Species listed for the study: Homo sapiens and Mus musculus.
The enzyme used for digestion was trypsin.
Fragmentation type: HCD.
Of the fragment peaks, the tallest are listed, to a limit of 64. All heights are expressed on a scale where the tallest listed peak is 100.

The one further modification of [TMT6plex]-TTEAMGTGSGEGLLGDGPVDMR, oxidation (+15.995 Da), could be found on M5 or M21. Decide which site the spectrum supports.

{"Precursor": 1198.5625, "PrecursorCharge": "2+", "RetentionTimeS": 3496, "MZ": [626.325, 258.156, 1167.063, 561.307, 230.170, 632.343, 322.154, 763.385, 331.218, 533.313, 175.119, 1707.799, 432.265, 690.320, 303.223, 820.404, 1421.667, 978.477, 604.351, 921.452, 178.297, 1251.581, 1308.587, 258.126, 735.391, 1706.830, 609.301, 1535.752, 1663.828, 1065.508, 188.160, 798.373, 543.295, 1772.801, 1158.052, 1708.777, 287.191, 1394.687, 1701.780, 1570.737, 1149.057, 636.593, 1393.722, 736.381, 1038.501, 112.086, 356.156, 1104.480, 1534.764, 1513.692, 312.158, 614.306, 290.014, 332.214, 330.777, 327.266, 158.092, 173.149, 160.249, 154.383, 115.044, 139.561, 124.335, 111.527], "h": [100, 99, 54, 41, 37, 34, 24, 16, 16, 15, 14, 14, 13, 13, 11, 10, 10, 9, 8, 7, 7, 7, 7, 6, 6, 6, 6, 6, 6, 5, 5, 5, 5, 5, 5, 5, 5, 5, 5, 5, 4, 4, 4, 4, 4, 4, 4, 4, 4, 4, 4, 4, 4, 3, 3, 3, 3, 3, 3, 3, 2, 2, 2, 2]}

It is M21, and not M5, that fits y2 at 322.154, y6 at 690.320 and b5 at 763.385. The site is M21: [TMT6plex]-TTEAMGTGSGEGLLGDGPVDM[Oxidation]R.

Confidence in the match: 99%
Peak labels: 112.09 immonium R-NH3 | 158.09 y1-NH3 | 175.12 y1 | 230.17 intact tag | 258.16 y2-CH4SO | 303.22 a1 | 312.16 int(PVD) | 322.15 y2 | 331.22 b1 | 432.27 b2 | 533.31 a3 | 543.30 b3-H2O | 561.31 b3 | 604.35 a4 | 626.33 y6-CH4SO | 632.34 b4 | 690.32 y6 | 735.39 a5 | 763.39 b5 | 798.37 y8-CH4SO | 820.40 b6 | 921.45 b7 | 978.48 b8 | 1065.51 b9 | 1251.58 b11 | 1308.59 b12 | 1421.67 b13 | 1534.76 b14